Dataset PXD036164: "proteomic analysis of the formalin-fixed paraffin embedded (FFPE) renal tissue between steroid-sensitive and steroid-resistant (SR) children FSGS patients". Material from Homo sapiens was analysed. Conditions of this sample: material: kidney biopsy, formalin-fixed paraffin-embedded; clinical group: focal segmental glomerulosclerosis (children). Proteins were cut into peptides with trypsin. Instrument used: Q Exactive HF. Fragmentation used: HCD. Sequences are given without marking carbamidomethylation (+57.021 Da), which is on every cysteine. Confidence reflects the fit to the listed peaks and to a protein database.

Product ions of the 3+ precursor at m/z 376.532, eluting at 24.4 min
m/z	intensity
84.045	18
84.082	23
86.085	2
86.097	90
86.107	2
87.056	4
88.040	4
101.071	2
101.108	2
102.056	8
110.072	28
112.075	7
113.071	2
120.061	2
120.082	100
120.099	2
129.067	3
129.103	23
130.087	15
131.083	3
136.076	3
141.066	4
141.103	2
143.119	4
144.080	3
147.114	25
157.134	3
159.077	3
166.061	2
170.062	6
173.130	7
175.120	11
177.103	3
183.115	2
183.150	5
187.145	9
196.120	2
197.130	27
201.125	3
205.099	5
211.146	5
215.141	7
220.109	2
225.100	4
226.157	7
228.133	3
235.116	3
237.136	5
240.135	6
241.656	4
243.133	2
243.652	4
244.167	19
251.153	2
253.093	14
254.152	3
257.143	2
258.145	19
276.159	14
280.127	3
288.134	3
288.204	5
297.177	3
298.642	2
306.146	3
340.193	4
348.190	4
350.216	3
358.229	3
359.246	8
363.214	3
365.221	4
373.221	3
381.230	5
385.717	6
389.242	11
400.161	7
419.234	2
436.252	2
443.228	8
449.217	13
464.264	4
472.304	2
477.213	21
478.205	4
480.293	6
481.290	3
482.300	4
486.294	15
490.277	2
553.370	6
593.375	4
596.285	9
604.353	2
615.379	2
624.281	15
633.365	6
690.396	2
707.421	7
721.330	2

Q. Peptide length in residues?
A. Length: 9 residues.

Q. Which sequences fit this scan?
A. ELDHFPLEK [0.99]

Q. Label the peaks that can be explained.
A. 147.114 -> y1; 276.159 -> y2; 389.242 -> y3; 486.294 -> y4; 243.652 -> y4^2+; 633.365 -> y5; 385.717 -> y6^2+; 443.228 -> y7^2+; 243.133 -> b2; 129.103 -> y1-H2O; 130.087 -> y1-NH3; 258.145 -> y2-H2O; 477.213 -> b4-H2O; 624.281 -> b5-H2O; 721.330 -> b6-H2O; 102.056 -> a1; 215.141 -> a2; 183.150 -> int PL-CO; 211.146 -> int PL; 225.100 -> int DH-CO; 253.093 -> int DH; 400.161 -> int DHF; 84.045 -> E-H2O immonium; 84.082 -> K-NH3 immonium; 86.097 -> L/I immonium; 88.040 -> D immonium; 101.108 -> K immonium; 110.072 -> H immonium; 120.082 -> F immonium
Likely interfering peptide: FGTINIVHPK (3+), giving 205.099 -> b2; 244.167 -> y2; 306.146 -> b3; 419.234 -> b4; 480.293 -> y4; 707.421 -> y6